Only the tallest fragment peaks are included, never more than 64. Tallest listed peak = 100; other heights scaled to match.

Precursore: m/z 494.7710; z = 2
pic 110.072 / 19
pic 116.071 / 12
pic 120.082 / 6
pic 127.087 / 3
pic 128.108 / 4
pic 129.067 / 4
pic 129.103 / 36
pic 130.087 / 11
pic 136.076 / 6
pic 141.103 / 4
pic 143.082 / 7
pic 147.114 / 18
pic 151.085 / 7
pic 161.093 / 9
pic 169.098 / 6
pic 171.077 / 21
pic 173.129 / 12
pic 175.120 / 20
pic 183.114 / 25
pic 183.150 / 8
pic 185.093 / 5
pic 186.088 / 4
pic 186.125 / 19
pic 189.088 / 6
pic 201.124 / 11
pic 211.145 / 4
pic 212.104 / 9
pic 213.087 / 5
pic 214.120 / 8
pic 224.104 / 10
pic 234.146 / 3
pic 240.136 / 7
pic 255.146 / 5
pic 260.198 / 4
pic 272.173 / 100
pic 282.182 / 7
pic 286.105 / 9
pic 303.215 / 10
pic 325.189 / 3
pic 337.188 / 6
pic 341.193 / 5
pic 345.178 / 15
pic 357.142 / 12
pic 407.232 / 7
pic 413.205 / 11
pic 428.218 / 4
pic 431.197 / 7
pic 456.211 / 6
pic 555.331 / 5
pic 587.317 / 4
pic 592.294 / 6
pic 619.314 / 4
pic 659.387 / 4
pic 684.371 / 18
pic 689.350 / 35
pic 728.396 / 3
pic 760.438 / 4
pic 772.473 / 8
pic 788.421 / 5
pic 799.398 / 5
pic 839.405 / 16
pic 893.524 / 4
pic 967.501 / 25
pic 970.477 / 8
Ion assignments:
mz,ion
147.114,y1 +K
234.146,y2 +S
592.294,y6
689.350,y7 +P
345.178,y7^2
788.421,y8 +V
201.124,b2 +VT
129.103,y1-H2O
130.087,y1-NH3
183.114,b2-H2O
282.182,b3-H2O
173.129,a2
357.142,int(PGSD)
456.211,int(PGSDV)
Best hit: VTVPGSDVSK (very strong)
Precursor error: +3.8 ppm; Bond coverage: 5 of 9; From protein: Abp1p (ABP1, Q5AFA8); Observed mass: 987.527 Da; Order not fixed by the main ion series: V1-T2, G5-V8

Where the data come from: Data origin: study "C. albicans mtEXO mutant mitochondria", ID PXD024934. Sample species: Candida albicans. Protein digestion was performed with trypsin. Setup: LTQ Orbitrap Elite, HCD.